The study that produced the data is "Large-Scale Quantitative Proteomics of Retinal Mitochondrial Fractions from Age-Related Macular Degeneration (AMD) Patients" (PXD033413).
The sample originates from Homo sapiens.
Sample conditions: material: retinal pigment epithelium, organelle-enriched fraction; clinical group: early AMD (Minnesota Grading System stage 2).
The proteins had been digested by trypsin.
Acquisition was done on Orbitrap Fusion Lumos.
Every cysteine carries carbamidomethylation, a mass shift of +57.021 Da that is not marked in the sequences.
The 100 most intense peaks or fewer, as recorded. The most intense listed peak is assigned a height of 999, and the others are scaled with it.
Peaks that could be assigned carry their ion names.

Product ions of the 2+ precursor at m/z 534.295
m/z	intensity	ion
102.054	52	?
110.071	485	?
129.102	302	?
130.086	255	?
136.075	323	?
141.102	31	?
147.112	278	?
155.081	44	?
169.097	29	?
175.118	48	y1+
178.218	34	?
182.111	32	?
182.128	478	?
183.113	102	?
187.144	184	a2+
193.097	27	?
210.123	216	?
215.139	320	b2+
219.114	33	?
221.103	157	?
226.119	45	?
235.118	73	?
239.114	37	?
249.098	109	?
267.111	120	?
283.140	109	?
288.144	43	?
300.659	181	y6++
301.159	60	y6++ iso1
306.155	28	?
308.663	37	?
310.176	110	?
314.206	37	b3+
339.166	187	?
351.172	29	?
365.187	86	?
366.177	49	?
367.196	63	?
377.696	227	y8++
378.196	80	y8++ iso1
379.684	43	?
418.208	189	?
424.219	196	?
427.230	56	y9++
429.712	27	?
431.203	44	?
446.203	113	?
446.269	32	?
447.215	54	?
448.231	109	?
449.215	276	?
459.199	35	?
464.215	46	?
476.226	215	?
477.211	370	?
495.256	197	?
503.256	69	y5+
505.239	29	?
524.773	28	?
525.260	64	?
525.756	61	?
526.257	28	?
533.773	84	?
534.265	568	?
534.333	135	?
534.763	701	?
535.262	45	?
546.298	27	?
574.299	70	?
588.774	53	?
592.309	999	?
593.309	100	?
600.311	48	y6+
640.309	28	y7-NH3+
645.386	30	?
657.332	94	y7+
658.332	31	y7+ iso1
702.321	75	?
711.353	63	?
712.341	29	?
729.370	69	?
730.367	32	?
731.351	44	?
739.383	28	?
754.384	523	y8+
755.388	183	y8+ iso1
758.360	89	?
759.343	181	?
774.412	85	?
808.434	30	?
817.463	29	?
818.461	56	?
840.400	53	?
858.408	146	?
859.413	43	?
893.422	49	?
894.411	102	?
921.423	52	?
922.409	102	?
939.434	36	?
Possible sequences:
  TLVPGPPGSSR (confidence 99%)
Modifications: none
Formula: C46H78N14O15
Calculated mass: 1066.5771 Da
Intensity explained: 17%
Protein: Peptidyl-prolyl cis-trans isomerase FKBP8 (FKBP8, Q14318)
Protein positions: 106-116
Taxon: Homo sapiens
Order not shown by the fragments: T1-L2, P7-S10